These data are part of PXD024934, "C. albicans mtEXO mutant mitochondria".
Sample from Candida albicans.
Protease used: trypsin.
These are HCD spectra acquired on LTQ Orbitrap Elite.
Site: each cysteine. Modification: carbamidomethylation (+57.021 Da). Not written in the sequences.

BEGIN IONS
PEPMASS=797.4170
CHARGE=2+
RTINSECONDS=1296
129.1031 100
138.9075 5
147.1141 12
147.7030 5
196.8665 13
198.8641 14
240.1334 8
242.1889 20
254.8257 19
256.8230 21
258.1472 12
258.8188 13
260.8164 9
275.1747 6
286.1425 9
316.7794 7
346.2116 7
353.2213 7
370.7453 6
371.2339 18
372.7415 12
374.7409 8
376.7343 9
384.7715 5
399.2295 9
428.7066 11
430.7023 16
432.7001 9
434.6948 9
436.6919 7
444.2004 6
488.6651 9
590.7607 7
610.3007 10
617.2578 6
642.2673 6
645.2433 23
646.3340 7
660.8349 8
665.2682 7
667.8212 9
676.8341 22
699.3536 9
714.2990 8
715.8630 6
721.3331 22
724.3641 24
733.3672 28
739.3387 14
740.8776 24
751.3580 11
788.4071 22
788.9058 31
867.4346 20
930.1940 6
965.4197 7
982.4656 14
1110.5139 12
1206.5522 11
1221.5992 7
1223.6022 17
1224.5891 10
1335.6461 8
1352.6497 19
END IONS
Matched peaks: y1 147.1141 | y2 275.1747 | y3 346.2116 | y6 739.3387 | y7 867.4346 | y8 982.4656 | y9 1110.5139 | y10 1223.6022 | y11 1352.6497 | y11++ 676.8341 | y12++ 740.8776 | b2 242.1889 | b3 371.2339 | b12++ 724.3641 | y1-H2O 129.1031 | y2-NH3 258.1472 | y6-H2O 721.3331 | y11-NH3 1335.6461 | y11-H2O++ 667.8212 | b3-H2O 353.2213 | b12-NH3++ 715.8630 | precursor-H2O++ 788.4071 | precursor-NH3++ 788.9058
Candidate: LKELQDKENQAQK with a sodium ion in place of a proton (+21.982 Da) (unlocalised)
Confidence in the match: good
Source protein: Mitochondrial 37S ribosomal protein PET123 (CAALFM_C600550WA, Q59NG6); Position in protein: 189-201; Observed mass: 1592.819 Da